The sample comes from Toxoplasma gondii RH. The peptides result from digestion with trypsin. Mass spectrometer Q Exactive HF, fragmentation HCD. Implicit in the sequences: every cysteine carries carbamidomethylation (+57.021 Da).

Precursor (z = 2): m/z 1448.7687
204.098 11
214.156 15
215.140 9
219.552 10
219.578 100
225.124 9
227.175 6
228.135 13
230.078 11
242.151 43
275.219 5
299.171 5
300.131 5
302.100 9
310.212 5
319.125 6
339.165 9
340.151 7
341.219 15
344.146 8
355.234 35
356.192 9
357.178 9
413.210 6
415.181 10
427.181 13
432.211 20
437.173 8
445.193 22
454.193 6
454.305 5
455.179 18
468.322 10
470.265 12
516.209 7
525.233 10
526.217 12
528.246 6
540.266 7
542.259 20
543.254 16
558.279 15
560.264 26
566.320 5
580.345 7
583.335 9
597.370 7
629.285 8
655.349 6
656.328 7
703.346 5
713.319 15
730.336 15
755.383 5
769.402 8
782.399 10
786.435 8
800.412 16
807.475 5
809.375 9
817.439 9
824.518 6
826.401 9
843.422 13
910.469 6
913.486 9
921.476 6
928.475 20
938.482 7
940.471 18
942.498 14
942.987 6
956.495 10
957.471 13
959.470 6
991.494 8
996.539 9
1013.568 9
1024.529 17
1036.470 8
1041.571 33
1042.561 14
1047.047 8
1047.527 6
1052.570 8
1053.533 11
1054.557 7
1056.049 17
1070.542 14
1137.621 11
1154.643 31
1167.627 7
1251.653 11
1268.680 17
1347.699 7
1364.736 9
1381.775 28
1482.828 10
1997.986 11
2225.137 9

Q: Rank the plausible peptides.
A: TIDDLKNQILNLTTDNANILLQIDNA
Estimated probability: 0.99

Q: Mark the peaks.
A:
int QI: 242.151
int QIL: 355.234
b9: 1041.571
b10: 1154.643
b12: 1381.775
y5: 560.264
b4: 445.193
y5-H2O: 542.259
b8: 928.475
y4: 432.211
b11: 1268.680
b9-NH3: 1024.529
b19 2+: 1056.049
b7: 800.412
b5: 558.279
int QI-CO: 214.156
int ILN: 341.219
b17 2+: 942.498
int LN: 228.135
b4-H2O: 427.181
int LQID: 470.265
y2: 204.098
b10-NH3: 1137.621
int DN: 230.078
b11-NH3: 1251.653
b18: 1997.986
b13: 1482.828
int ILLQ: 468.322
b7-H2O: 782.399
y4-NH3: 415.181
b12-NH3: 1364.736
int QID: 357.178
y9-NH3: 996.539
y3-NH3: 302.100
b2: 215.140
int NQI: 356.192
y9: 1013.568
y7-NH3: 769.402
int IDD: 344.146
y7: 786.435
b19-H2O 2+: 1047.047
b5-H2O: 540.266
y6-NH3: 656.328
y6-H2O: 655.349
y3: 319.125
int IL: 227.175
b19-NH3 2+: 1047.527
b8-H2O: 910.469
int ILNL: 454.305
int ANI: 299.171
int NAN: 300.131

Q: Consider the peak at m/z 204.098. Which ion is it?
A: m/z 204.098 is identified as y2, representing the last 2 residues (NA), charge 1+.

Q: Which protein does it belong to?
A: Keratin, type I cytoskeletal 10 (KRT10, P13645, Homo sapiens), residues 202 to 227.

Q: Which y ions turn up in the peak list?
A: y2, y3, y4, y5, y7 and y9.

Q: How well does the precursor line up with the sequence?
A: m/z (calc) = 1448.7667; error = +1.4 ppm.